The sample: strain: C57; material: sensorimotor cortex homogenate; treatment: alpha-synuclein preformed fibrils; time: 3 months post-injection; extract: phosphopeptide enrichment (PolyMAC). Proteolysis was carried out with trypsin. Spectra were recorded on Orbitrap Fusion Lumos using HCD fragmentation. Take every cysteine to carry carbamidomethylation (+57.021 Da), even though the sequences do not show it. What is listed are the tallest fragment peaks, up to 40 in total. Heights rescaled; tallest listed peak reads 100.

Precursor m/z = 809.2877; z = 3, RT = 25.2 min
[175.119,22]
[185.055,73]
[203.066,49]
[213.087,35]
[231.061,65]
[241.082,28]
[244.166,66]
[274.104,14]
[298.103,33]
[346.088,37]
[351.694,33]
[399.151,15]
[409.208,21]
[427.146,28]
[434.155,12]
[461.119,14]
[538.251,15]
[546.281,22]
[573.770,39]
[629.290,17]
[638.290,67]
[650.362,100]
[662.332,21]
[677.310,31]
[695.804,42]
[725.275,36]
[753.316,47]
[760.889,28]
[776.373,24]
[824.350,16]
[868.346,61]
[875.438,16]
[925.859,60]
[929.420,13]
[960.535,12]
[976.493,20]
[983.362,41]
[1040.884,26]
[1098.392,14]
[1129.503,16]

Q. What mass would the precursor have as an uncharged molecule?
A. First m/z − 1.00728, then × 3: 2424.841 Da.

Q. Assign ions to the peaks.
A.
175.119 → y1
203.066 → a2
231.061 → b2
346.088 → b3
351.694 → y6^2+
409.208 → y7^2+
461.119 → b4
538.251 → y9^2+
546.281 → y5
573.770 → y10^2+
629.290 → y11-H2O^2+
638.290 → y11^2+
695.804 → y12^2+
753.316 → y13^2+
868.346 → y15^2+
925.859 → y16^2+
929.420 → y8-NH3
983.362 → y17^2+
1040.884 → y18^2+
1098.392 → y19^2+
1129.503 → y10-NH3

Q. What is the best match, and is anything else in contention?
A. {"DDDDDDDDDDEAEEDRGAWGR": "99%"}

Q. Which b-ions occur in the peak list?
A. b2, b3 and b4.